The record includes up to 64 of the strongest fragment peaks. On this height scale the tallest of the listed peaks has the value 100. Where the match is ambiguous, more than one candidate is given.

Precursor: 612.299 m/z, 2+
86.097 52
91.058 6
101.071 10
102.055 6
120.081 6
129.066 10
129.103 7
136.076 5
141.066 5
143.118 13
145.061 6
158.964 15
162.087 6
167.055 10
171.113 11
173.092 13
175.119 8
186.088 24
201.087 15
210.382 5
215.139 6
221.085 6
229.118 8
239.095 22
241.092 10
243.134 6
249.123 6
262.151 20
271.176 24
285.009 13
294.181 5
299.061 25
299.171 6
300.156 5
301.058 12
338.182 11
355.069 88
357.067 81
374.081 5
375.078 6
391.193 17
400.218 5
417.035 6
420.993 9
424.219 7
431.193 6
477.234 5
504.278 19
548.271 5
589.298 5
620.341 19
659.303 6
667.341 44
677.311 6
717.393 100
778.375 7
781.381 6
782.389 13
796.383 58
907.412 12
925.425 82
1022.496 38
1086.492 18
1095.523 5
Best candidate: AGGLEEYLESR (very high, 99%)
PTMs: none
Molecular formula: C52H82N14O20
Intensity explained: 38%
Source protein: DUF2070-domain containing protein (NVIE_001540, A0A060HFG8)
Order not fixed by the main ion series: A1-G2
Fragment annotation: imm L/I = 86.10; a2+ = 101.07; imm E = 102.06; b2+ = 129.07; imm Y = 136.08; y1+ = 175.12; b3+ = 186.09; y2+ = 262.15; a4+ = 271.18; b4+ = 299.17; int(GLE) = 300.16; y3+ = 391.19; y4+ = 504.28; y9++ = 548.27; y5+ = 667.34; y6-H2O+ = 778.38; y6+ = 796.38; y7-H2O+ = 907.41; y7+ = 925.43; y9+ = 1095.52

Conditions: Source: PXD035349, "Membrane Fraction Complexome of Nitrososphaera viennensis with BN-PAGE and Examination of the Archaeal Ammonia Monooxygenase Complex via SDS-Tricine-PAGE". The specimen is from Nitrososphaera viennensis EN76. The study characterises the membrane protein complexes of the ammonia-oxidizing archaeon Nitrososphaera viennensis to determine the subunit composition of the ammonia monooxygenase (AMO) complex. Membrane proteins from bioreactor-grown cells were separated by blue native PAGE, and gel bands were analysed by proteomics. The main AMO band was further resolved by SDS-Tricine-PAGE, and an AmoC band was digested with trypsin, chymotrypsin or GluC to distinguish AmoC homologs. Sample details: strain: EN76; material: membrane fraction; medium: freshwater medium with ammonium chloride and pyruvate; setting: continuous bioreactor culture; extract: n-dodecyl-beta-D-maltoside solubilised membrane proteins, gel bands. The digest was prepared with trypsin. Tandem mass spectra were obtained on Q Exactive HF. Charge deconvolution was applied to those fragments whose charge was readable.